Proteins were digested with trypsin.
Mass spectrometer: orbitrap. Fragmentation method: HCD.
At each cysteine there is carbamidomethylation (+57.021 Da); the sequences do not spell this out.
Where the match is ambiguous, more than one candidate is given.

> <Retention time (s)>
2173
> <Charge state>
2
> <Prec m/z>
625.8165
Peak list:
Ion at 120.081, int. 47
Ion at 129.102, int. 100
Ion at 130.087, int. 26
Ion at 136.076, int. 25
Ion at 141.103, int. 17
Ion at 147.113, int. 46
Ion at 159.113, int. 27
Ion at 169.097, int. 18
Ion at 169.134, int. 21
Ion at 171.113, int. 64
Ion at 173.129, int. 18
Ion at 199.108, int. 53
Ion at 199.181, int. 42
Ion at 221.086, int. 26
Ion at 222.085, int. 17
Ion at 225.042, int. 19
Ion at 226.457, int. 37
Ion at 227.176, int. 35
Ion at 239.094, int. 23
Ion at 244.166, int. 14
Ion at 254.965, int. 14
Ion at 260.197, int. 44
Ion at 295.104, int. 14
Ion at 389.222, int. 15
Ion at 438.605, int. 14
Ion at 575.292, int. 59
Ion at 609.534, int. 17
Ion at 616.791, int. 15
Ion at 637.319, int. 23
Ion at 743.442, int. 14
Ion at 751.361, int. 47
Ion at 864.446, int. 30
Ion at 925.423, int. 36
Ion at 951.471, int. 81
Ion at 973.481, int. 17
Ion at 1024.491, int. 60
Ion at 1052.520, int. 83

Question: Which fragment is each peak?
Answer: 129.102 is y1-H2O | 1052.520 is y9 | 951.471 is y8 | 171.113 is a2 | 575.292 is y10(2+) | 199.108 is b2 | 751.361 is y6 | 120.081 is imm. F | 147.113 is y1 | 260.197 is y2 | 864.446 is y7 | 130.087 is y1-NH3 | 637.319 is y5

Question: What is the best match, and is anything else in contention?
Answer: {"TPTSLNFDDLK": "very strong"}

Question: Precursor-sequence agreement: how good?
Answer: Using the theoretical m/z of 625.8168, one obtains an error of -0.5 ppm.

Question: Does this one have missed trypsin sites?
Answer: No site was missed.